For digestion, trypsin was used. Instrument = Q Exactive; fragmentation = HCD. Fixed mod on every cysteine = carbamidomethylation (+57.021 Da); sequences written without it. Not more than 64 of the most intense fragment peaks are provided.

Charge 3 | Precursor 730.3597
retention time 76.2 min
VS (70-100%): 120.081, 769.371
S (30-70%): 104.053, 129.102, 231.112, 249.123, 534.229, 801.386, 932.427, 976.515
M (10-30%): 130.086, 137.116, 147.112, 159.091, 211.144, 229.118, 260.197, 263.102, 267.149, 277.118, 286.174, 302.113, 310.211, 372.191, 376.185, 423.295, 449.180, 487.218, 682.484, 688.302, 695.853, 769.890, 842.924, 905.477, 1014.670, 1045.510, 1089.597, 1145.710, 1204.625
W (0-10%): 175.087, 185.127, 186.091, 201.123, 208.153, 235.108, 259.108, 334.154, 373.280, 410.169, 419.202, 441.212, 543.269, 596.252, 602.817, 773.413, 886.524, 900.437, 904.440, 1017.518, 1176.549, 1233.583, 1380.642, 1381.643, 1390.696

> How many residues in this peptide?
Length: 17 residues.

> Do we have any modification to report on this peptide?
The answer is yes: a heavy SILAC label on K11 and a heavy SILAC label on R17.

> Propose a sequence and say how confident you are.
EFLDFFWDIAK(+8.01)PEQETR(+10.01)
Match confidence: high
Alternatives: n/a

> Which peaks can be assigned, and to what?
y1+ +R(+10.01) at 185.13, y2+ +T at 286.17, y4+ +QE at 543.27, y6+ +PE at 769.37, y7+ +K(+8.01) at 905.48, y8+ +A at 976.52, y9+ +I at 1089.60, y10+ +D at 1204.63, y10++ at 602.82, y11+ +W at 1390.70, y11++ at 695.85, y13++ +FF at 842.92, y14++ +D at 900.44, b2+ +EF at 277.12, y6-H2O++ at 376.19, b2-H2O+ at 259.11, b3-H2O+ at 372.19, b4-H2O+ at 487.22, a2+ at 249.12, int(LD-CO) at 201.12, int(AK(+8.01)) at 208.15, int(LD) at 229.12, int(DF-CO) at 235.11, int(DF) at 263.10, int(WD) at 302.11, int(FW) at 334.15, int(DFF) at 410.17, int(FWD) at 449.18, int(DFFW) at 596.25, immonium F at 120.08, immonium W at 159.09

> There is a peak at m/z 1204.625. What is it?
The ion y10+ gives the peak at m/z 1204.625; it corresponds to the last 10 residues (DIAKPEQETR), charge 1+.

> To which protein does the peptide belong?
Myb-binding protein 1A (MYBBP1A, Q9BQG0), residues 34 to 50.

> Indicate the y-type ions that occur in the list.
y1, y2, y4, y6, y7, y8, y9, y10, y11, y13 and y14.